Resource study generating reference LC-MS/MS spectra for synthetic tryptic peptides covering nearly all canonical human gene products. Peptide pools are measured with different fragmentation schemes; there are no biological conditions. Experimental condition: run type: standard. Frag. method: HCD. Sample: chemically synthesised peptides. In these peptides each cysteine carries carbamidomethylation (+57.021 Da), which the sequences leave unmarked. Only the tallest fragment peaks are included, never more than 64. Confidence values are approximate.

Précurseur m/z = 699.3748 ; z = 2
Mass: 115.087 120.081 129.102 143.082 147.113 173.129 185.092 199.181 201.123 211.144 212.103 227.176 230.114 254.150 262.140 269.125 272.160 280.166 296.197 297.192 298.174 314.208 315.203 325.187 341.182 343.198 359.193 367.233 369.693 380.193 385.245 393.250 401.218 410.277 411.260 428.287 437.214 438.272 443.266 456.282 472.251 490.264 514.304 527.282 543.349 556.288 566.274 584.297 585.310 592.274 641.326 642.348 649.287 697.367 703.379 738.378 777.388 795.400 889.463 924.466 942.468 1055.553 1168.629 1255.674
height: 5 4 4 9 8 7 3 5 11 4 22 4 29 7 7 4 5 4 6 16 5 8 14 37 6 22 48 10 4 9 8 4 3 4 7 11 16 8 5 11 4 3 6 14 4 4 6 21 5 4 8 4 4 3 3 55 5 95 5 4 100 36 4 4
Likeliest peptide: AASLLFGPGGPAPDK
How sure: secure, 99%
Mods: none
Calculated monoisotopic mass: 1396.7351 Da
Mass error: -0.0 ppm
Matched intensity: 80%
Measured neutral mass: 1396.735 Da
Residues whose order the peaks leave open: P11-A12
Interpreted peaks: 115.087 (a2) | 120.081 (Imm-F) | 129.102 (y1-H2O) | 143.082 (b2) | 147.113 (y1) | 173.129 (internal SL-CO) | 199.181 (internal LL-CO) | 201.123 (internal SL) | 212.103 (b3-H2O) | 227.176 (internal LL) | 230.114 (b3) | 254.150 (internal ASL-H2O) | 262.140 (y2) | 269.125 (internal GPGG) | 272.160 (internal ASL) | 296.197 (internal SLL-H2O) | 314.208 (internal SLL) | 315.203 (a4) | 325.187 (b4-H2O) | 341.182 (y3-H2O) | 343.198 (b4) | 359.193 (y3) | 369.693 (y8++) | 380.193 (internal PGGPA) | 385.245 (internal ASLL) | 428.287 (a5) | 438.272 (b5-H2O) | 456.282 (b5) | 527.282 (y5) | 641.326 (y7) | 738.378 (y8) | 777.388 (y9-H2O) | 795.400 (y9) | 924.466 (y10-H2O) | 942.468 (y10) | 1055.553 (y11) | 1168.629 (y12) | 1255.674 (y13)